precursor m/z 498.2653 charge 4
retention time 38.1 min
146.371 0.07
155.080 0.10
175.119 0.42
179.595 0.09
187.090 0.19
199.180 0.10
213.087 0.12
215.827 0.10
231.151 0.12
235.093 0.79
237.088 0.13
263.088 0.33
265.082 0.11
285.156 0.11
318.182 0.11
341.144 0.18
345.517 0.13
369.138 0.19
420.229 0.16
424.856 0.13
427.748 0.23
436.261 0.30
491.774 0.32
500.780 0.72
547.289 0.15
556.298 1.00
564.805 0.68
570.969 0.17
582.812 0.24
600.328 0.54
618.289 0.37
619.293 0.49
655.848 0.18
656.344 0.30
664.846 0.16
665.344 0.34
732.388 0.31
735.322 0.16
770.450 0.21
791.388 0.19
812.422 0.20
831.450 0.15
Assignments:
- 175.119: y1
- 436.261: y7++
- 500.780: y8++
- 564.805: y9++
- 600.328: y10++
- 664.846: y11++
- 791.388: b7
- 427.748: y7-NH3++
- 491.774: y8-H2O++
- 556.298: y9-NH3++
- 655.848: y11-H2O++
- 656.344: y11-NH3++
Best match: LKGAYEEAQEQLEAVRR
Confidence: 0.90
Molecular formula: C85H140N26O29 | Cleavages seen: 6 of 16 | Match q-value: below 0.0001 | Order not fixed by the main ion series: L1-E6, Q11-R16

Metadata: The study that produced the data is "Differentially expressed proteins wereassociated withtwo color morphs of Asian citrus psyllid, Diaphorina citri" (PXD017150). Sample species: Diaphorina citri. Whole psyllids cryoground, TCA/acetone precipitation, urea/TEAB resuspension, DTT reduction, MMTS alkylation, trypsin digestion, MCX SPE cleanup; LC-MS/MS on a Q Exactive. Digestion of the proteins employed trypsin. Measured on Q Exactive.